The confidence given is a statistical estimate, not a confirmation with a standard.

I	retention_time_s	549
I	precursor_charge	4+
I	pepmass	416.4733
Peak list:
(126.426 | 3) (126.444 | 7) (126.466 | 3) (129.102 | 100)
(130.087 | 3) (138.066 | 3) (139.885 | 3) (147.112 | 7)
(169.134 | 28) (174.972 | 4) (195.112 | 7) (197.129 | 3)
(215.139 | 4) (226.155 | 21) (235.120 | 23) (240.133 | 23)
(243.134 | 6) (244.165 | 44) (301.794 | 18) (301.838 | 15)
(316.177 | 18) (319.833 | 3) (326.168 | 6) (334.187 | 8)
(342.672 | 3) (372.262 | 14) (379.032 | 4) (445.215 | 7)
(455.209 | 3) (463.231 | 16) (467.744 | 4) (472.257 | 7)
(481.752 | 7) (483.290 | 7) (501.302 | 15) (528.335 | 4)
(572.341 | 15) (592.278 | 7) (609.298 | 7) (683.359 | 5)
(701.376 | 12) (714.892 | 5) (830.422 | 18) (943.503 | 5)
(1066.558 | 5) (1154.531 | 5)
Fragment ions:
y1: 147.11
y2: 244.17
y3: 372.26
y4: 501.30
y5: 572.34
y6: 701.38
y7: 830.42
y8: 943.50
y8(2+): 472.26
y12(2+): 714.89
b2: 235.12
b3: 334.19
b4: 463.23
b5: 592.28
b8(2+): 481.75
y1-18: 129.10
y1-17: 130.09
y2-18: 226.16
y4-18: 483.29
y6-18: 683.36
b3-18: 316.18
b4-18: 445.22
PV-28 internal: 169.13
PV internal: 197.13
LE-28 internal: 215.14
LE internal: 243.13
Proposed sequence: HPVEEKLEEAEKPK (99%)
Modified residues: none
Error: +1.0 ppm
Explained intensity: 76%
Bond coverage: 12 of 13
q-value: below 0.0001
Source protein: Calcium-binding protein cnx1 (SMACR_04852, A0A8S8ZU24)
Taxon: Sordaria macrospora
Observed mass: 1661.864 Da
Stretches of unproven order: H1-P2

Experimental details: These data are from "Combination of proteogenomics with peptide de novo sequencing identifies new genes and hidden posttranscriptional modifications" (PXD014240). The specimen is from Sordaria macrospora. The sample: strain: R19027 (wild type); genotype: wild type; genome: PRJNA391581; material: mycelium; time: 7 days; medium: BMM liquid medium; method: trypsin digestion, pH 8. The protein sample was treated with trypsin for digestion.